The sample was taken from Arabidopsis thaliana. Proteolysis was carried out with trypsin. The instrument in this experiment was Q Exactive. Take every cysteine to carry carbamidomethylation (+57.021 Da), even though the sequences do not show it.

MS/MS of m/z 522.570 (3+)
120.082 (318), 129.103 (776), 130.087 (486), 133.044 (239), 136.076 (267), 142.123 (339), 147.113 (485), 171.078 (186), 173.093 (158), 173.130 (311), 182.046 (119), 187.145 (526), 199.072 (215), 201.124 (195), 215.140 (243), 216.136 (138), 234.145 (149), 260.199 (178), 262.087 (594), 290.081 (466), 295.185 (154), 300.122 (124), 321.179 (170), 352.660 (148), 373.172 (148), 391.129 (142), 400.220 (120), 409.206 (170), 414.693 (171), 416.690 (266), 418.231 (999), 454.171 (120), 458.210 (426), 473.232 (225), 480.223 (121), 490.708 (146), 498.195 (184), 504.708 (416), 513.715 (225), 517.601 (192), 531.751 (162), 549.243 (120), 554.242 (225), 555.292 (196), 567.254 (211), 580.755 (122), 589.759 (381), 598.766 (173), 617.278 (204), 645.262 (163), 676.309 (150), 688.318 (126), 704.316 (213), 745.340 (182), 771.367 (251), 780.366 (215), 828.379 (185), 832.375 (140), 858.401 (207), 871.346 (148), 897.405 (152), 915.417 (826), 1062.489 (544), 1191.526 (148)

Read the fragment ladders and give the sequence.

Precursor at m/z 522.570 and 3+, hence neutral mass 1564.688 Da.

The y-ion series, read from the C-terminus, with a start of 19.018 (water plus a proton):
y1 147.113: +128.095 = K
y2 234.145: +87.032 = S
y3 321.179: +87.034 = S
y4 418.231: +97.052 = P
y5 555.292: +137.061 = H
y7 771.367: +216.075 = a gap that could be D + T, or E + S
y8 858.401: +87.034 = S
y9 915.417: +57.016 = G
y10 1062.489: +147.072 = F
y11 1191.526: +129.037 = E
Spacing between the final y ion and MH+: 374.17 = an unread stretch

Putting the steps together: [374.17]EFGS[216.075]HPSSK. This is not a full sequence.

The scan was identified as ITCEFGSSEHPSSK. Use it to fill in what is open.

374.17 Da is ITC[+57.0215], whose residues add up to 374.162.
216.075 Da is SE, whose residues add up to 216.075.
The whole peptide comes to 1564.683 Da, against 1564.688 measured.

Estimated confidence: 0.99
Explained peaks:
- imm F, 120.082
- y1-H2O, 129.103
- y1-NH3, 130.087
- imm C(cam), 133.044
- y1, 147.113
- a2, 187.145
- b2, 215.140
- y2-H2O, 216.136
- y2, 234.145
- y3, 321.179
- int TCE, 391.129
- y4-H2O, 400.220
- y4, 418.231
- y9 2+, 458.210
- y10 2+, 531.751
- y5, 555.292
- y7, 771.367
- y8, 858.401
- y9-H2O, 897.405
- y9, 915.417
- y10, 1062.489
- y11, 1191.526